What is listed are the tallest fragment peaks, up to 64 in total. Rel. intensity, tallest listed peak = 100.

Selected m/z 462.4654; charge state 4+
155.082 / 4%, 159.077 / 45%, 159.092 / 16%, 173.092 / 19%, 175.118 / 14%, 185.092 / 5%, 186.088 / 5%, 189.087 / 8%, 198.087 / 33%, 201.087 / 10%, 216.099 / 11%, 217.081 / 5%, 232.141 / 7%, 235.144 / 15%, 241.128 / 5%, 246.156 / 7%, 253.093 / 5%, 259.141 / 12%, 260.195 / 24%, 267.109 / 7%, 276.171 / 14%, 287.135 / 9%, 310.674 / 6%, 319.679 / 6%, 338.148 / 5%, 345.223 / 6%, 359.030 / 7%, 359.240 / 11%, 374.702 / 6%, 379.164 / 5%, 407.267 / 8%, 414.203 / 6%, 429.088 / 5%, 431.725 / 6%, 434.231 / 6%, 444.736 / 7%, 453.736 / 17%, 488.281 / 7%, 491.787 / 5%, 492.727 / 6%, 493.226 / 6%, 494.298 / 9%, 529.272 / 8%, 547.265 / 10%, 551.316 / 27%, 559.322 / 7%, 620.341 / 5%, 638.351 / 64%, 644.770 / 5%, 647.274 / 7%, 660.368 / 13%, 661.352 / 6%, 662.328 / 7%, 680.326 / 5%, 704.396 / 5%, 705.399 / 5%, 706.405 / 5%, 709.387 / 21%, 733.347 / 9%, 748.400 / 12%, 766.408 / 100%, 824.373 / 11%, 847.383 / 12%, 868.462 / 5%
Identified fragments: 175.12 -> y1, 246.16 -> y2, 359.24 -> y3, 488.28 -> y4, 559.32 -> y5, 159.08 -> b2, 824.37 -> b7, 644.77 -> b10++, 434.23 -> b4-H2O, 159.09 -> imm W
Best match: ASHRDQEWYDAEIAR, 0.99
PTMs: none
Elemental formula: C79H115N25O27
Monoisotopic mass: 1845.8394 Da
Backbone bonds with an ion: 7 of 14
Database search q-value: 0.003
Organism: Mus musculus
Stretches of unproven order: A1-S2, H3-E7, W8-D10

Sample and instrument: Derived from Mus musculus. Protein cleavage by trypsin. The spectra come from Orbitrap Exploris 480, and fragmentation was by HCD.